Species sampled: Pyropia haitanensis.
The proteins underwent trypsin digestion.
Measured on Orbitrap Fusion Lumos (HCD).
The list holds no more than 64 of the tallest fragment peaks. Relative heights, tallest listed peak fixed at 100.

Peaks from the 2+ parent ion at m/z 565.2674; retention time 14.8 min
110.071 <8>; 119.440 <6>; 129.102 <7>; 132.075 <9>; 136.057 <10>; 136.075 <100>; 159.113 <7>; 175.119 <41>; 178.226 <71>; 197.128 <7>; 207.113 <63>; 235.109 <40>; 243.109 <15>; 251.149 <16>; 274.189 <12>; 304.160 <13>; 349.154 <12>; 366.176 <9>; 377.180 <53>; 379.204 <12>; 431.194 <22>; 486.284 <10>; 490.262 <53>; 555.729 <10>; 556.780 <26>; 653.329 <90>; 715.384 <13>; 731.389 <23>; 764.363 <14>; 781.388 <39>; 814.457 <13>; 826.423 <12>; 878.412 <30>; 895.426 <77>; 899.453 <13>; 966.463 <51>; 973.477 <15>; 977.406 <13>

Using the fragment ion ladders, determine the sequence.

The precursor's neutral mass is 1128.520 Da, given m/z 565.2674 and charge 2+.

y-ion series, C-terminus onward, starting at 19.018 (water plus a proton):
y1 175.119: +156.101 = R
y3 377.180: +202.061 = a gap (could be A + M, or C + V, or D + S, in either order)
y4 490.262: +113.082 = L/I
y5 653.329: +163.067 = Y
y6 781.388: +128.059 = Q
y7 895.426: +114.038 = N
y8 966.463: +71.037 = A
Last y -> MH+ (whole peptide): 163.06 = Y

Start at 1.007 (a proton) and follow the b series from the N-terminus:
b2 235.109: +234.102 = a gap (could be A + Y, or F + S, or H + P, in either order)
b3 349.154: +114.045 = N

So far the sequence reads YANQYL[gap 202.061]R, with masses in place of the unread parts. L stands for leucine or isoleucine, which have the same mass.

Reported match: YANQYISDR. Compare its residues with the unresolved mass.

Gap 202.061 -> SD (202.059)
Calculated mass 1128.520 Da; observed 1128.520 Da.

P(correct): 99%
Annotated peaks: 136.075 is Imm-Y, 175.119 is y_1, 207.113 is a_2, 235.109 is b_2, 243.109 is int NQ, 349.154 is b_3, 377.180 is y_3, 490.262 is y_4, 653.329 is y_5, 764.363 is y_6-NH3, 781.388 is y_6, 878.412 is y_7-NH3, 895.426 is y_7, 966.463 is y_8